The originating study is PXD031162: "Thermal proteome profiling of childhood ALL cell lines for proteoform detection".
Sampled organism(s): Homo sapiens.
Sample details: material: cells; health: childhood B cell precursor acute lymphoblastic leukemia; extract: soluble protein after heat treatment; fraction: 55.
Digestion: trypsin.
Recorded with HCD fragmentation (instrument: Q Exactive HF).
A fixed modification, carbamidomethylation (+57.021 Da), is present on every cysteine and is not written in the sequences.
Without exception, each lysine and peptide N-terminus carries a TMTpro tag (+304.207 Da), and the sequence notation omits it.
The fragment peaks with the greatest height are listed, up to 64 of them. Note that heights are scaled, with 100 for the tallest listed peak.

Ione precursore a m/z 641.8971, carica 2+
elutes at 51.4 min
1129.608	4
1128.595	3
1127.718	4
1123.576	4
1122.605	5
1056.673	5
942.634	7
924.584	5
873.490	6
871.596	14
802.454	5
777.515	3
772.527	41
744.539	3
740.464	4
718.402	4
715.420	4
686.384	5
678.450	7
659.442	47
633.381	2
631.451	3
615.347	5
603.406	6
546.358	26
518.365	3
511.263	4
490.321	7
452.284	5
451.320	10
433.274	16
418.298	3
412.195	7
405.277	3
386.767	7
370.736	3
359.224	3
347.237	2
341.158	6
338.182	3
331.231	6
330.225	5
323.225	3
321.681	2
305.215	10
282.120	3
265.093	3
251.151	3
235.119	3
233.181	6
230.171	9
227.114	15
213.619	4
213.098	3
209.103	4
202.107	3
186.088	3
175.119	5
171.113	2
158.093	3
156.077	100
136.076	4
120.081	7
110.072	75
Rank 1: QLLIVANAH (toss-up, 50%) / QLILVANAH (toss-up, 50%)
Peak annotations for the first candidate: 110.072 [imm(H)]; 156.077 [y1]; 158.093 [int AN-CO]; 171.113 [int VA]; 186.088 [int AN]; 209.103 [y2-H2O]; 227.114 [y2]; 305.215 [whole tag]; 341.158 [y3]; 405.277 [a1]; 412.195 [y4]; 433.274 [b1]; 511.263 [y5]; 518.365 [a2]; 546.358 [b2]; 631.451 [a3]; 633.381 [p-NH3^2+]; 659.442 [b3]; 772.527 [b4]; 871.596 [b5]; 942.634 [b6]; 1056.673 [b7]; 1127.718 [b8]